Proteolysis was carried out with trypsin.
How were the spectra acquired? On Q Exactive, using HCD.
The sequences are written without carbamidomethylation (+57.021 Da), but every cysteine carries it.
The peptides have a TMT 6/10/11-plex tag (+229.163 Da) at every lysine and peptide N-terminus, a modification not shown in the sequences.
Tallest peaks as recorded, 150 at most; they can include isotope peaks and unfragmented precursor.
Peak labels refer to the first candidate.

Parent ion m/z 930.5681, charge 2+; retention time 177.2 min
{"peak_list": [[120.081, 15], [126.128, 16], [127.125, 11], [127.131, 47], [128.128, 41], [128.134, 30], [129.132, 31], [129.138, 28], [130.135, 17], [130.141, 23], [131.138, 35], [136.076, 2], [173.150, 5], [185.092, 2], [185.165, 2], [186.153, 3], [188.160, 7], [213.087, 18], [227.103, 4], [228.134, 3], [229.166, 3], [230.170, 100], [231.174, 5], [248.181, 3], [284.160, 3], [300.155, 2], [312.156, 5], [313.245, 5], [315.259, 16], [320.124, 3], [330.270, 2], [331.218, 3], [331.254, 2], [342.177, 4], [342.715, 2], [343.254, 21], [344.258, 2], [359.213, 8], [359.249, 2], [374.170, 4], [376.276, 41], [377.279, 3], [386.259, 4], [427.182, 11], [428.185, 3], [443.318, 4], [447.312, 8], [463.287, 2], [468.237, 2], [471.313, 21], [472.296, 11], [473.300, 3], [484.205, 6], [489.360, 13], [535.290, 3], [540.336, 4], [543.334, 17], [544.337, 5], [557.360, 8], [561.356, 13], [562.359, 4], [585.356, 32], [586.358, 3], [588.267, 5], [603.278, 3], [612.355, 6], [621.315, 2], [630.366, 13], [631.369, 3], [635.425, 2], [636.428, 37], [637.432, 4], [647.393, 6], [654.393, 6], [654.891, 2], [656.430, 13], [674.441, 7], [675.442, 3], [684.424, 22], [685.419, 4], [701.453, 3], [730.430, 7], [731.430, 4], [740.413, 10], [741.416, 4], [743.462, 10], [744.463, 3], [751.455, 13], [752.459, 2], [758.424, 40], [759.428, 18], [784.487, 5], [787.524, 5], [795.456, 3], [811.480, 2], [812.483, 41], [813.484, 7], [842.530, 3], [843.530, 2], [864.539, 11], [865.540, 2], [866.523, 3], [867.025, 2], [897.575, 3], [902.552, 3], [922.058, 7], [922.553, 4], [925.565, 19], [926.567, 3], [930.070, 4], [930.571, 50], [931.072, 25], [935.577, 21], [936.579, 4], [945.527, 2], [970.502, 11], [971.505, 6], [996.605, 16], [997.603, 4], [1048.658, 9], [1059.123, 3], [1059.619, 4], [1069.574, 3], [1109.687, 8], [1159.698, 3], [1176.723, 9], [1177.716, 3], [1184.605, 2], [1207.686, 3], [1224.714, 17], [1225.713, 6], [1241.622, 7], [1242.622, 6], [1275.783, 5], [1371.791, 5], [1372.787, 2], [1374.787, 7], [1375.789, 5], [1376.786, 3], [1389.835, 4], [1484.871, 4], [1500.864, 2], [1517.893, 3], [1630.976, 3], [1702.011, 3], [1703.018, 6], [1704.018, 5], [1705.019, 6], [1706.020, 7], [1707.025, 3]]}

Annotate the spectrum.
376.276 is y1 +K, 489.360 is y2 +L, 636.428 is y3 +F, 751.455 is y4 +D, 864.539 is y5 +L, 935.577 is y6 +A, 1048.658 is y7 +I, 1176.723 is y8 +Q, 1275.783 is y9 +V, 1389.835 is y10 +N, 1517.893 is y11 +Q, 343.254 is b1 +L, 471.313 is b2 +Q, 585.356 is b3 +N, 684.424 is b4 +V, 812.483 is b5 +Q, 925.565 is b6 +I, 996.605 is b7 +A, 1109.687 is b8 +L, 1224.714 is b9 +D, 1371.791 is b10 +F, 1484.871 is b11 +L, 359.249 is y1-NH3, 1159.698 is y8-NH3, 1500.864 is y11-NH3, 795.456 is b5-NH3, 1207.686 is b9-NH3, 315.259 is a1, 443.318 is a2, 557.360 is a3, 656.430 is a4, 784.487 is a5, 897.575 is a6, 922.058 is precursor-NH3^2+, 930.571 is precursor^2+, 228.134 is internal VQ, 300.155 is internal ALD, 342.177 is internal QNV, 120.081 is Imm-F, 230.170 is whole tag, 126.128 is tag reporter, 127.125 is tag reporter, 127.131 is tag reporter, 128.128 is tag reporter, 128.134 is tag reporter, 129.132 is tag reporter, 129.138 is tag reporter, 130.135 is tag reporter, 130.141 is tag reporter, 131.138 is tag reporter, 231.174 is whole tag 13C, 344.258 is b1 13C, 377.279 is y1 13C, 586.358 is b3 13C, 637.432 is y3 13C, 752.459 is y4 13C, 813.484 is b5 13C, 865.540 is y5 13C, 922.553 is precursor-NH3^2+ 13C, 926.567 is b6 13C, 931.072 is precursor^2+ 13C, 936.579 is y6 13C, 997.603 is b7 13C, 1225.713 is b9 13C, 1372.787 is b10 13C

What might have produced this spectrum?
LQNVQIALDFLK (confident)

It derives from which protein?
Microtubule-actin cross-linking factor 1, isoforms 1/2/3/4/5 (MACF1, Q9UPN3), residues 136 to 147.

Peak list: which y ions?
y1, y2, y3, y4, y5, y6, y7, y8, y9, y10 and y11.

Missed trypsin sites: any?
No site was missed.